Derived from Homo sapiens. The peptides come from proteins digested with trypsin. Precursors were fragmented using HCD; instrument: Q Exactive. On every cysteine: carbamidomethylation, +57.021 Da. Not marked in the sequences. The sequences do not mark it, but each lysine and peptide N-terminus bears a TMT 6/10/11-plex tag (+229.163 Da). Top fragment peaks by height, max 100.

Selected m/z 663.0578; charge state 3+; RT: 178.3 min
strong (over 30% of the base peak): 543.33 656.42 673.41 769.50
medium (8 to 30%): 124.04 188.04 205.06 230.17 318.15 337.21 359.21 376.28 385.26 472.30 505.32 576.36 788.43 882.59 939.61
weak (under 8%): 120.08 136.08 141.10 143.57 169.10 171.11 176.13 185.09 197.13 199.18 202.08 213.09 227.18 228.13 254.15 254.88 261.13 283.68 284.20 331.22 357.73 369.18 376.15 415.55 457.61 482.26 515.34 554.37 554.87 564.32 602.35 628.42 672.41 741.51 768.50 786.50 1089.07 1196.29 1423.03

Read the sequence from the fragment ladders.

The neutral mass is 1986.152 Da for the 3+ precursor at m/z 663.0578.

y ladder, starting at 19.018 for water plus a proton, read from the C-terminus:
y1 376.28: +357.26 = K(+229.16)
y2 505.32: +129.04 = E
y3 576.36: +71.04 = A
y4 673.41: +97.05 = P
y5 788.43: +115.02 = D
What is left from the last y ion to MH+: 1198.73 = a gap, not read here

b series, N-terminal residue first, counted from a proton (1.007):
b1 359.21: +358.20 = E with the terminal +229.16
b2 472.30: +113.09 = L/I
b3 543.33: +71.03 = A
b4 656.42: +113.09 = L/I
b5 769.50: +113.08 = L/I
b6 882.59: +113.09 = L/I
b7 939.61: +57.02 = G

Between the cleavages of b 939.61 and y 788.43, by the precursor mass: 260.13 = a mass that would fit L/I + M(+15.99), or P + Y

What the steps support is ELALLLG[260.13]DPAEK; they leave the rest open. Leu and Ile weigh the same, so both are written L.

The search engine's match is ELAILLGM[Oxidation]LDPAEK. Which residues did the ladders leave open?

The gap of 260.13 is M[Oxidation]L, calculated 260.119.
The peptide's calculated mass is 1986.148 Da.

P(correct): 99%
Identified fragments: 376.28 = y1 | 505.32 = y2 | 576.36 = y3 | 673.41 = y4 | 337.21 = y4^2 | 788.43 = y5 | 359.21 = b1 | 472.30 = b2 | 543.33 = b3 | 656.42 = b4 | 769.50 = b5 | 882.59 = b6 | 939.61 = b7 | 331.22 = a1 | 515.34 = a3 | 628.42 = a4 | 741.51 = a5 | 141.10 = internal PA-CO | 169.10 = internal PA | 171.11 = internal LG | 185.09 = internal DP-CO | 199.18 = internal IL-CO | 205.06 = internal GM[Oxidation] | 213.09 = internal DP | 227.18 = internal IL | 261.13 = internal M[Oxidation]L | 284.20 = internal LLG | 318.15 = internal LGM[Oxidation] | 376.15 = internal M[Oxidation]LD | 230.17 = whole tag